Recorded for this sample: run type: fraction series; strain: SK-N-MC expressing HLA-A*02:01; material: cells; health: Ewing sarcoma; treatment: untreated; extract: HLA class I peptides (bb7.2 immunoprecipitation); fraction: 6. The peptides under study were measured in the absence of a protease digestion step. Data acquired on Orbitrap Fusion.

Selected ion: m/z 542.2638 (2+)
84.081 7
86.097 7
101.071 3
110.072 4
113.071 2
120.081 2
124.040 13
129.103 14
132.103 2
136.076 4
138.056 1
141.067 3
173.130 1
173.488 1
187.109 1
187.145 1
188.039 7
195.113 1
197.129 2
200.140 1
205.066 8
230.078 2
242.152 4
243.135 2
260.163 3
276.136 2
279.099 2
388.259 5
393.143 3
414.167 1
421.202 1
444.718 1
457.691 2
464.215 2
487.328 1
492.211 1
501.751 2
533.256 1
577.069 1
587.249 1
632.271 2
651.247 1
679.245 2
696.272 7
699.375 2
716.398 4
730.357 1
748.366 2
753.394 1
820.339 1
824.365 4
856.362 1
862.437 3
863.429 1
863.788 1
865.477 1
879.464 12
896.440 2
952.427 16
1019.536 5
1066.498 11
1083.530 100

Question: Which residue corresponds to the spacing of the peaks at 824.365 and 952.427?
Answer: The gap comes to 128.062. The residue that fits is glutamine (Q), residue mass 128.059.

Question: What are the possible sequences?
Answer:
1) GM[Oxidation]YDNVKQI | 0.99

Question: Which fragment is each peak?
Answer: 84.081 (immonium K-NH3); 86.097 (immonium L/I); 101.071 (immonium Q); 132.103 (y1); 136.076 (immonium Y); 141.067 (b2-CH4SO); 205.066 (b2); 242.152 (y2-H2O); 243.135 (y2-NH3); 260.163 (y2); 388.259 (y3); 393.143 (YDN internal); 487.328 (y4); 492.211 (YDNV internal); 533.256 (precursor-H2O(2+)); 632.271 (b6-CH4SO); 679.245 (b6-NH3); 696.272 (b6); 699.375 (y6-NH3); 716.398 (y6); 824.365 (b7); 862.437 (y7-NH3); 879.464 (y7); 952.427 (b8)

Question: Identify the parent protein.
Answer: Zinc finger BED domain-containing protein 4 (ZBED4, O75132), residues 707 to 715.

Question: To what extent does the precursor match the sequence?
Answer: Theoretical m/z 542.2606; mass error +5.9 ppm.

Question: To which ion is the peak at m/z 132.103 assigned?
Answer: It is y1 at m/z 132.103: the last residue (I), charge 1+.